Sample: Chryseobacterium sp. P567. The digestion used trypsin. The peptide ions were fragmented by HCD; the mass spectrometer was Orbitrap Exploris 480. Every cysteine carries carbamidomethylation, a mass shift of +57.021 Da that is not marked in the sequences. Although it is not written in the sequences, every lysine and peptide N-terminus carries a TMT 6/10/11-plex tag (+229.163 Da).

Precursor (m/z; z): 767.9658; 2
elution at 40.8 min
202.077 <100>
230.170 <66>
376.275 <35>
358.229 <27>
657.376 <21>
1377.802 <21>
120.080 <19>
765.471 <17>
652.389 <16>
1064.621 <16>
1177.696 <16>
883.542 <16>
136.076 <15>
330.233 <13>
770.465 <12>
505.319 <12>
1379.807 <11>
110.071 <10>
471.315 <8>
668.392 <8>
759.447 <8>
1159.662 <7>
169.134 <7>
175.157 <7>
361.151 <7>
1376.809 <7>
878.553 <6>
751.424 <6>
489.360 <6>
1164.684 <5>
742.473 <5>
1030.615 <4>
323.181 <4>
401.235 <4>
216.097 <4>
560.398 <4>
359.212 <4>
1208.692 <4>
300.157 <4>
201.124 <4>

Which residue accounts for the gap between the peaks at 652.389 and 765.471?
Peak-to-peak difference 113.082; matches leucine or isoleucine (L/I), residue mass 113.084.

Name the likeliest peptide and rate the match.
1. QLGEILFEK (prob. 99%)

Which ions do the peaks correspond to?
376.275,y1+
505.319,y2+
652.389,y3+
765.471,y4+
878.553,y5+
1064.621,y7+
1177.696,y8+
358.229,b1+
471.315,b2+
657.376,b4+
770.465,b5+
883.542,b6+
1030.615,b7+
1159.662,b8+
330.233,a1+
759.447,precursor-NH3++
300.157,int LGE
120.080,imm. F
230.170,whole tag

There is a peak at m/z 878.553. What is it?
At m/z 878.553 the ion is y5+, which denotes the last 5 residues (ILFEK), charge 1+.